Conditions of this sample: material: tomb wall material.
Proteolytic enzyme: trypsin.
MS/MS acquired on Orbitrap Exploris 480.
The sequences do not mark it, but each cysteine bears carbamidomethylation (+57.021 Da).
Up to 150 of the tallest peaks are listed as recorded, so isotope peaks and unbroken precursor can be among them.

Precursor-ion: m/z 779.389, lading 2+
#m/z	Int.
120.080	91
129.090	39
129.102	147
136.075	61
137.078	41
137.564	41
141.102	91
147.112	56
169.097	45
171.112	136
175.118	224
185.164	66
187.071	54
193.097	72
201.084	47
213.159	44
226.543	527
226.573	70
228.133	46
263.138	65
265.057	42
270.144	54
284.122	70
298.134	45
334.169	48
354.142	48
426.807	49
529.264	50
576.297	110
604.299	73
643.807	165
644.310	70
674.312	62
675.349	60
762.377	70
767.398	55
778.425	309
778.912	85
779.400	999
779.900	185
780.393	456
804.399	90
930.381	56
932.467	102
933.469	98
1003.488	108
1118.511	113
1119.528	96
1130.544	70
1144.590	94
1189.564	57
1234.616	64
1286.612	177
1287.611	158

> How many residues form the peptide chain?
Length: 15 residues.

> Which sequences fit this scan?
#1 VATPADAQEVCGAIR (prob. 99%)

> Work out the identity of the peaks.
175.12 y1, 1286.61 y12, 643.81 y12++, 1287.61 y12 isotope, 171.11 b2, 1118.51 y10, 576.30 y5, 1003.49 y9, 932.47 y8, 933.47 y8 isotope, 804.40 y7, 644.31 y12++ isotope, 284.12 int. PAD, 675.35 y6, 1189.56 y11, 270.14 int. ATP

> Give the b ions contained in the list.
b2.

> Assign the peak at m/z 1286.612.
What appears at m/z 1286.612 is y12, namely the last 12 residues (PADAQEVCGAIR), charge 1+.